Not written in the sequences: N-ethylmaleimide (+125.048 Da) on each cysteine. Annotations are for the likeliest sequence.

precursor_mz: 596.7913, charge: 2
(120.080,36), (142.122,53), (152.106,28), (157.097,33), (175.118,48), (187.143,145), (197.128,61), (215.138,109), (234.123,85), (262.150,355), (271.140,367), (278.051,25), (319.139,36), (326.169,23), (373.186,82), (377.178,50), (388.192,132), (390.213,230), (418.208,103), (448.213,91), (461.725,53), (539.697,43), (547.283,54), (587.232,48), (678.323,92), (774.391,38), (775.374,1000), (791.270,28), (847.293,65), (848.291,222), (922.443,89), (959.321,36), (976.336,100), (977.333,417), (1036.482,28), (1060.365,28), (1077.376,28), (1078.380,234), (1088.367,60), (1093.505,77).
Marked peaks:
175.12	y1
262.15	y2
377.18	y3
448.21	y4
547.28	y5
678.32	y6
775.37	y7
388.19	y7++
922.44	y8
461.73	y8++
1036.48	y9
1093.51	y10
157.10	b2
271.14	b3
418.21	b4
390.21	a4
319.14	GNF internal
120.08	Imm-F
ID: VGNFPMVAN[+0.9840]SR (0.99)
PTMs: deamidation on N9 | Molecular formula: C51H81N15O16S | Calculated mass: 1191.5706 Da | Error: -2.2 ppm | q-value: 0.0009 | Neutral mass: 1191.568 Da | Order not shown by the fragments: none

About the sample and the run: Species in the dataset: Yarrowia lipolytica and Rhodotorula toruloides. Recorded for this sample: strain: IFO0880; material: cells; method: label-free data-dependent acquisition, Orbitrap Fusion Lumos. Digestion protease: trypsin. These are HCD spectra.